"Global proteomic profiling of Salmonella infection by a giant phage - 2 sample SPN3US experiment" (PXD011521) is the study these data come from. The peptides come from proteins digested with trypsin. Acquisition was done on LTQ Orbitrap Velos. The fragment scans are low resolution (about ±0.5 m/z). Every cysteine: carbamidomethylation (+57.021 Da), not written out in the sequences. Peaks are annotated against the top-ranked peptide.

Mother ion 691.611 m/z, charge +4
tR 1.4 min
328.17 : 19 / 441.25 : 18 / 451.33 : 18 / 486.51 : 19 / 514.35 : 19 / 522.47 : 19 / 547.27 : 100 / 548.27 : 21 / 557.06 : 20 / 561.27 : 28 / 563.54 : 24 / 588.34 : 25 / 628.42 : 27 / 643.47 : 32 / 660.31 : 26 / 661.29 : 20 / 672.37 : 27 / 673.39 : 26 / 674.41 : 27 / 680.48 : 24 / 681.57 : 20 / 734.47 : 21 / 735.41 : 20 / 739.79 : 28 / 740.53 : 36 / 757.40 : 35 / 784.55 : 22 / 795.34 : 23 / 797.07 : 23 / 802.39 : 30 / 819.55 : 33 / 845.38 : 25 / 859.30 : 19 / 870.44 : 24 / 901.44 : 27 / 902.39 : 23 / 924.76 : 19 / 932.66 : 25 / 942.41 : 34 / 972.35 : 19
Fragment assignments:
547.27  y5
548.27  y5 isotope
561.27  b6
643.47  b13²⁺
660.31  y6
739.79  y15²⁺
797.07  y16²⁺
802.39  b8
819.55  b17²⁺
845.38  y8
901.44  b9
924.76  b19²⁺
Sequence: FAGDLGQLVAAQNPALAQ[Ammonia-loss]VAGQIPSDTK [30%]; or another sequence or form [70%]